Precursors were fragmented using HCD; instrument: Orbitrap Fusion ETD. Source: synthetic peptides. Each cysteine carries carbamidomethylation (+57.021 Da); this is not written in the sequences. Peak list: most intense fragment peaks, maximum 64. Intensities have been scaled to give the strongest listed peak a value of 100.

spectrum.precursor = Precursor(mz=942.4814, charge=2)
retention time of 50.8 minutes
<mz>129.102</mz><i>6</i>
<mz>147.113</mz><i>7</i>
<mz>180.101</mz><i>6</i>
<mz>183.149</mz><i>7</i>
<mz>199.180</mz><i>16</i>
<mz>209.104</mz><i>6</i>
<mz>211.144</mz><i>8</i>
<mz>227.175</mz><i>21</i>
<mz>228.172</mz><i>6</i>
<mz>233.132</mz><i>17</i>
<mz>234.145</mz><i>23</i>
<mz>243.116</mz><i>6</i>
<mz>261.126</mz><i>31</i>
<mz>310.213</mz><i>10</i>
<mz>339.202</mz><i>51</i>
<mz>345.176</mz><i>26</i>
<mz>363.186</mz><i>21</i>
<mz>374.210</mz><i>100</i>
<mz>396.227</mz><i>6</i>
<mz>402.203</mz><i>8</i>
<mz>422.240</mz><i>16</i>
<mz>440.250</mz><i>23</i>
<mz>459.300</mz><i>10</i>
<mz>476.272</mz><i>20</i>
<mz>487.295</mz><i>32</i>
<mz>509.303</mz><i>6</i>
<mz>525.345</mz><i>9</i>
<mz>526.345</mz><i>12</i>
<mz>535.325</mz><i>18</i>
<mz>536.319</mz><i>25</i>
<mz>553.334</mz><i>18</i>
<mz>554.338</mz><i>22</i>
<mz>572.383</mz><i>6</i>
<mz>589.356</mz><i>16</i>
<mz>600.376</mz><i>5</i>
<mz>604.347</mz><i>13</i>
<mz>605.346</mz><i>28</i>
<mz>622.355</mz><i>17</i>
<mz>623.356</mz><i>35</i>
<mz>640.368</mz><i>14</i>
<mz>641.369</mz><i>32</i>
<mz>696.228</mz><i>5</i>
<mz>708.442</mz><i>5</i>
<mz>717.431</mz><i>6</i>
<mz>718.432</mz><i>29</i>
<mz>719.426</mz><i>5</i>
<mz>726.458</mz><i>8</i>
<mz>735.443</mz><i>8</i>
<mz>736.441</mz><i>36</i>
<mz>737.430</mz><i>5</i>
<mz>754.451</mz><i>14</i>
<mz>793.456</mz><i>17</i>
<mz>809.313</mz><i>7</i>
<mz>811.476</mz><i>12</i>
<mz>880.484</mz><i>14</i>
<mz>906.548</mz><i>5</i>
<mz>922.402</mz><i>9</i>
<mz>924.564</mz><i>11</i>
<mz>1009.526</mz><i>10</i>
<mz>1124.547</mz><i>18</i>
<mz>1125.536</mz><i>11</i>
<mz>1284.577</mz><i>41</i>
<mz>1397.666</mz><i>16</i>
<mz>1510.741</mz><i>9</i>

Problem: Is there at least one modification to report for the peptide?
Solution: Yes: oxidation on M3.

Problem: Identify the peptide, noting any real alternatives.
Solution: ILM[Oxidation]LLCDESGFLIESK [confident, 99%]

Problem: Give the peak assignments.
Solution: 129.102 [y1-H2O], 147.113 [y1], 199.180 [a2], 227.175 [b2], 233.132 [internal-LM[Oxidation]-CO], 234.145 [y2], 261.126 [internal-LM[Oxidation]], 310.213 [b3-CH4SO], 345.176 [y3-H2O], 363.186 [y3], 374.210 [b3], 459.300 [a4], 476.272 [y4], 487.295 [b4], 572.383 [a5], 589.356 [y5], 600.376 [b5], 793.456 [y7], 880.484 [y8], 1009.526 [y9], 1124.547 [y10], 1125.536 [y10 M+1], 1284.577 [y11], 1397.666 [y12], 1510.741 [y13]

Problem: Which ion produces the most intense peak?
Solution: m/z: 374.210 | Ion: b3 | Description: the first 3 residues (ILM), charge 1+

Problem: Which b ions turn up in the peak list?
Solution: b2, b3, b4 and b5.

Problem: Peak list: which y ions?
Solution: y1, y2, y3, y4, y5, y7, y8, y9, y10, y11, y12 and y13.